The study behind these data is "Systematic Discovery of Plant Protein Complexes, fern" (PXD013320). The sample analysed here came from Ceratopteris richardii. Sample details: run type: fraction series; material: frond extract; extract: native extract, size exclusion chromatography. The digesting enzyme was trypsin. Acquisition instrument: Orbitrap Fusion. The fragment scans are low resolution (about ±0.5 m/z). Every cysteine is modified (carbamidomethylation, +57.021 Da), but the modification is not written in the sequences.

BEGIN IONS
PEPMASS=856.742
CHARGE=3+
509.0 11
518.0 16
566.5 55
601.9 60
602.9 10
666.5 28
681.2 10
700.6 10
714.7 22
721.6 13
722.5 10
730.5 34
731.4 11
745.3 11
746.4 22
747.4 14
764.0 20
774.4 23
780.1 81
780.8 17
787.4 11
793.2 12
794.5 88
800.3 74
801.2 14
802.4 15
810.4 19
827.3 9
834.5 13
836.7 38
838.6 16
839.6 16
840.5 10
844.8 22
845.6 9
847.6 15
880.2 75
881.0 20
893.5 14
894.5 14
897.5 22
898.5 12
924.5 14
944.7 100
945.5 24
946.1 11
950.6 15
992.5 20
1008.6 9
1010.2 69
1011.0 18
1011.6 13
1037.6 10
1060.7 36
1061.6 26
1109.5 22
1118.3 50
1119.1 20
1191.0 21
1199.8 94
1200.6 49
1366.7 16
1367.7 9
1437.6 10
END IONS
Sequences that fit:
#1 AVYDTMESIVQEAPHPSYVEFR: high, 99%
PTMs: none | Formula: C115H170N28O37S | Matched intensity: 58% | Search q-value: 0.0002 | Taxon: Ceratopteris richardii | Precursor neutral mass: 2567.204 Da | Stretches of unproven order: A1-V2, T5-M6, S8-I9, S17-R22
Fragment annotation: y8²⁺ (518.0); y9²⁺ (566.5); y10²⁺ (601.9); y11²⁺ (666.5); b6 (681.2); y12²⁺ (730.5); y13²⁺ (780.1); y6 (800.3); y6 13C (801.2); b7 (810.4); y14²⁺ or b15²⁺ (836.7); y15²⁺ (880.2); y7 (897.5); y7 13C (898.5); y16²⁺ (944.7); b9-H2O (992.5); y17²⁺ or b18²⁺ (1010.2); y18²⁺ (1060.7); b10 (1109.5); y19²⁺ (1118.3); y20²⁺ (1199.8); b12 (1366.7); b12 13C (1367.7); b13 (1437.6)